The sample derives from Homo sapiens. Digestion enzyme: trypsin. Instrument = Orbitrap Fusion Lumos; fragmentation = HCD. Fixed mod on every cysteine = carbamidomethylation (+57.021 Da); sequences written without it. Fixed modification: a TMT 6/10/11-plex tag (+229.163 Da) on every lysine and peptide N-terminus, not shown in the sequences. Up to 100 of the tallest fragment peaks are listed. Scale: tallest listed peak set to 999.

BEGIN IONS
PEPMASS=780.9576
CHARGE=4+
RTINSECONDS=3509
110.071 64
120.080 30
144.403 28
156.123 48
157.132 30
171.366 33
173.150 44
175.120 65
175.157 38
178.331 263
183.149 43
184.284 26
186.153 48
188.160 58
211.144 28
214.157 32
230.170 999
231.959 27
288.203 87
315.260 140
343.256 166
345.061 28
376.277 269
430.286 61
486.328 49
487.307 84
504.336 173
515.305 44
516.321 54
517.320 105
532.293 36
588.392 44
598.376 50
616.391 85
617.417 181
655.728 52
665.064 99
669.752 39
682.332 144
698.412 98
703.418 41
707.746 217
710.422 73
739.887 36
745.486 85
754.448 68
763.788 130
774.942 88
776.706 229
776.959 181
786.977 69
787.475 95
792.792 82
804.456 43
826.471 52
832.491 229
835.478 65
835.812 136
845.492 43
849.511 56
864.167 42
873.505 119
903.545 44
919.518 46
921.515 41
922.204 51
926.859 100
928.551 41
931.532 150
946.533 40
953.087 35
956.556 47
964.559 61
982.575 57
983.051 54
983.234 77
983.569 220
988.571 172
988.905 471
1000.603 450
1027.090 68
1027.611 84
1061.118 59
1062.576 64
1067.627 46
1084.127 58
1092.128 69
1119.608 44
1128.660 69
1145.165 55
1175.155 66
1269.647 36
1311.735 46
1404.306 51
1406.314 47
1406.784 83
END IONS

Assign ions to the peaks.
mz,ion
230.170,intact tag
315.260,a1
343.256,b1
376.277,y1
430.286,b2
486.328,y2-H2O
487.307,y2-NH3
504.336,y2
517.320,b3
588.392,a4
598.376,b4-H2O
616.391,b4
617.417,y3
665.064,b12+++
703.418,b5
707.746,b13+++
710.422,b9++
745.486,y4
763.788,b15+++
774.942,b10++
776.706,precursor-NH3++++
776.959,precursor-NH3++++ iso1
786.977,y10++
787.475,y10++ iso1
792.792,b16+++
835.478,b17+++
835.812,y16+++
903.545,y6
926.859,y19+++
931.532,b7
982.575,y7-H2O
983.569,y7-NH3
988.571,b12-NH3++
1000.603,y7
1061.118,b13++
1062.576,b8
1128.660,y8
1145.165,b15++

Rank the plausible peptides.
ISSVSEVMKESKQPASQLQK - 0.99

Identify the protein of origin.
MICOS complex subunit MIC60 (IMMT, Q16891), residues 111 to 130.